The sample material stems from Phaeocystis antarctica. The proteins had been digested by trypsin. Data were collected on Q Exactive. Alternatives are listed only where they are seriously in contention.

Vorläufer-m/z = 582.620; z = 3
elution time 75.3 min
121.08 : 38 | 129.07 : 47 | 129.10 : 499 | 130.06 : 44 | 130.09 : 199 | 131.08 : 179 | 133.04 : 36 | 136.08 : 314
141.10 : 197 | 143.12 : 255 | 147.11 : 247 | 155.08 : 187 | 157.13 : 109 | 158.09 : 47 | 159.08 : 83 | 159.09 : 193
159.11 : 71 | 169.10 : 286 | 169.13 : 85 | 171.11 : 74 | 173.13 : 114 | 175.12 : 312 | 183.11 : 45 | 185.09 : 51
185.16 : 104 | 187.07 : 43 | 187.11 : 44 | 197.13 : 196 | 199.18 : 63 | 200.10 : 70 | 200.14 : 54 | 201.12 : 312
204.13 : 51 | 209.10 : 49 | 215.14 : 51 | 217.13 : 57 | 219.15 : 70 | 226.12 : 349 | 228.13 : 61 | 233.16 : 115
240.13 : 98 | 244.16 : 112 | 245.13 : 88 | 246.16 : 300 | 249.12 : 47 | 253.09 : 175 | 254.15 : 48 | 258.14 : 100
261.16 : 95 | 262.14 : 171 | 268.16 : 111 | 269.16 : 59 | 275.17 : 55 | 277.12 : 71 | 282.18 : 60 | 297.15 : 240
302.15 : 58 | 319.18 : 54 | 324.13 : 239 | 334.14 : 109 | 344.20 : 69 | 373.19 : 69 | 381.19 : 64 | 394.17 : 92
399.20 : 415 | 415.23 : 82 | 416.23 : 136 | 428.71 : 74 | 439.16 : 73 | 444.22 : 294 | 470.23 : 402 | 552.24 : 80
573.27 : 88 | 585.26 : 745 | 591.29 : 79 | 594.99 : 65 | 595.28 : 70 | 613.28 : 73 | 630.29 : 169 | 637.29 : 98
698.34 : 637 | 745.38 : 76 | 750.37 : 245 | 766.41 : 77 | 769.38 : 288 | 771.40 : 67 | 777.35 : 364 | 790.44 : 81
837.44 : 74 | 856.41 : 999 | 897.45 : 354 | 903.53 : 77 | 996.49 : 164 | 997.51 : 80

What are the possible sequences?
FPGAAFEGISAIDAHDK
Confidence: secure, 98%

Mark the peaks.
129.10 -> y1-H2O; 130.09 -> y1-NH3; 147.11 -> y1; 200.10 -> y3++; 217.13 -> a2; 226.12 -> int(PGA); 240.13 -> int(GIS-H2O); 245.13 -> b2; 258.14 -> int(GIS); 262.14 -> y2; 297.15 -> int(PGAA); 302.15 -> b3; 324.13 -> int(DAH); 334.14 -> int(FEG); 373.19 -> b4; 381.19 -> y3-H2O; 399.20 -> y3; 416.23 -> a5; 428.71 -> y8++; 439.16 -> int(DAHD); 444.22 -> b5; 470.23 -> y4; 573.27 -> int(PGAAFE); 585.26 -> y5; 591.29 -> b6; 698.34 -> y6; 769.38 -> y7; 777.35 -> b8; 856.41 -> y8

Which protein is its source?
Light harvesting protein (PANT1444_LOCUS7101, A0A7S0ED18), residues 93 to 109.

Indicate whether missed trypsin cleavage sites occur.
Count: 0.